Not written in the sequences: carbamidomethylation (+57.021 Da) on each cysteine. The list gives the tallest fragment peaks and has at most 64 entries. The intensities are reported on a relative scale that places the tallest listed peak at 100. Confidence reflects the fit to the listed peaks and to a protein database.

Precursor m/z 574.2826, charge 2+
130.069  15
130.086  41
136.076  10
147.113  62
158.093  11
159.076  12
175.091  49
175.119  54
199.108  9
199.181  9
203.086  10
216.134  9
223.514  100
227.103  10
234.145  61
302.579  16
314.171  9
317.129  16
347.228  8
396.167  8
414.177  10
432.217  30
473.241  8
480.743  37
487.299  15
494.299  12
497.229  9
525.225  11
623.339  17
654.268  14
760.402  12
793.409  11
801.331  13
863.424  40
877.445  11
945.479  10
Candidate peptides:
* MANAHEFISK - confident, 99%
Modified residues: none | Molecular formula: C50H78N14O15S | Calculated monoisotopic mass: 1146.5492 Da | Share of listed intensity explained: 49% | Precursor neutral mass: 1146.551 Da
Peak labels: y1 147.11 | y2 234.15 | y3 347.23 | y4 494.30 | y5 623.34 | y6 760.40 | y8 945.48 | y8^2 473.24 | b2 203.09 | b3 317.13 | b5 525.23 | b6 654.27 | b7 801.33 | y1-17 130.09 | y2-18 216.13 | a2 175.09 | a5 497.23 | int(HEF-18) 396.17 | int(HEF) 414.18

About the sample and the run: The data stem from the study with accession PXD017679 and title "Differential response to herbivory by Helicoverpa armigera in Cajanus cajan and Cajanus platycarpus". The specimen is from Cajanus cajan. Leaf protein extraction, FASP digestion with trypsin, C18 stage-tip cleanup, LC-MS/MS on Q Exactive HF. Experimental condition: material: leaf. For digestion, trypsin was used. Data acquired on Q Exactive HF.